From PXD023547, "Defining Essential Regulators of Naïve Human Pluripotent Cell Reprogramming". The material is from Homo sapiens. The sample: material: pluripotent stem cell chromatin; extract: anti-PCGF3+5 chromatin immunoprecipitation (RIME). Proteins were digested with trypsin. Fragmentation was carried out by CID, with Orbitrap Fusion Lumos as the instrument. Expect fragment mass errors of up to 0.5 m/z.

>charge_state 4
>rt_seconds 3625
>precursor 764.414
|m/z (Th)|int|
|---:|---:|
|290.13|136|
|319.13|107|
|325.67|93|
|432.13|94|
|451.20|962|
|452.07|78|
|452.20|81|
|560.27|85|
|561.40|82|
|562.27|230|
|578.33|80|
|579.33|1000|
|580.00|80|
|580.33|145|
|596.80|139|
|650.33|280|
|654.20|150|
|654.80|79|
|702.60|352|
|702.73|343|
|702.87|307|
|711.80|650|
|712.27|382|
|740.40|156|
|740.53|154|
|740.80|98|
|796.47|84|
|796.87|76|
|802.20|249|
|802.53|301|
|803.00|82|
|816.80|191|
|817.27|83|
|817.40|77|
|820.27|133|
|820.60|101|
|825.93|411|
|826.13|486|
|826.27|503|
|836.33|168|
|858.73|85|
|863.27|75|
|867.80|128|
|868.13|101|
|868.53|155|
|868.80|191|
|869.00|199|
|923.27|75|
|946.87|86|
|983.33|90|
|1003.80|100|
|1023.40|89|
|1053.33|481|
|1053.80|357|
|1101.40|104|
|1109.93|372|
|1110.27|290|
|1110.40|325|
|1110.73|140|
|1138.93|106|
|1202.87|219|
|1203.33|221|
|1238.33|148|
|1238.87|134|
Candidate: NGFIQSLK(+304.21)DDPSQSANVLGEAQK(+304.21)
Estimated probability: 99%
Chemical formula: C120[13C]14H218N32[15N]4O44 | Calculated mass: 3053.6279 Da | Backbone bonds with an ion: 14 of 22 | From protein: Immunoglobulin G-binding protein A (spa, P38507) | Protein's organism: Staphylococcus aureus | Order not fixed by the main ion series: N1-F3, S6-K8, P11-Q13, S14-A15, G19-E20
Explained peaks: y1 451.20, y2 579.33, y2^2 290.13, y3 650.33, y3^2 325.67, y5 836.33, y13^2 816.80, b3 319.13, b4 432.13, b5 560.27, b8^2 596.80, b9^2 654.20, b10^2 711.80, b13^2 867.80, b15^2 946.87, b16^2 1003.80, b17^2 1053.33, b18^2 1109.93, b20^2 1203.33, b21^2 1238.87, y2-17 562.27, b19^2 or y16-18^2 1138.93, y1 isotope 452.07